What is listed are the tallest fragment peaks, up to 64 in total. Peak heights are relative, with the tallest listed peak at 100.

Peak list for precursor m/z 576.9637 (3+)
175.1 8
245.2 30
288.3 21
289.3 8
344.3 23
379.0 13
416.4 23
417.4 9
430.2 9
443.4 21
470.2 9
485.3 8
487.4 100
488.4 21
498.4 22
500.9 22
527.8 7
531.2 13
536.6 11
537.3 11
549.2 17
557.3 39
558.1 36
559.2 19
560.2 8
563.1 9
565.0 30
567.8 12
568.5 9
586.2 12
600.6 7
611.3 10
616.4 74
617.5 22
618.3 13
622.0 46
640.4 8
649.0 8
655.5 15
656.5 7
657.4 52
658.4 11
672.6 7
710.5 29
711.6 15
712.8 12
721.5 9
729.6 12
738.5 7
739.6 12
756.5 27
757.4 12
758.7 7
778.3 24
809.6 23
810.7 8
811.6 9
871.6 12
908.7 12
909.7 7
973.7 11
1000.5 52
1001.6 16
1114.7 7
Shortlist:
* VSNENLVDELEAQIR - high
Modified residues: none; Cleavages seen: 8 of 14; Precursor neutral mass: 1727.869 Da; Order not fixed by the main ion series: V1-V7
Peak labels: 175.1 y(1), 288.3 y(2), 379.0 b(7) 2+, 416.4 y(3), 430.2 b(4) or y(7) 2+, 487.4 y(4), 488.4 y(4) isotope, 500.9 b(9) 2+, 527.8 y(9)-H2O 2+, 557.3 b(10) 2+, 616.4 y(5), 617.5 y(5) isotope, 622.0 b(11) 2+, 640.4 b(6)-NH3, 657.4 b(6) or b(12) 2+, 721.5 b(13) 2+, 729.6 y(6), 738.5 b(7)-H2O, 756.5 b(7), 757.4 b(7) isotope, 778.3 b(14) 2+, 871.6 b(8), 973.7 y(8), 1000.5 b(9), 1001.6 b(9) isotope

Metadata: Species in the dataset: Bathymodiolus thermophilus and Bathymodiolus azoricus. Sample conditions: material: gill tissue. Digestion of the proteins employed trypsin. MS2 resolution: low (0.5 m/z tolerance).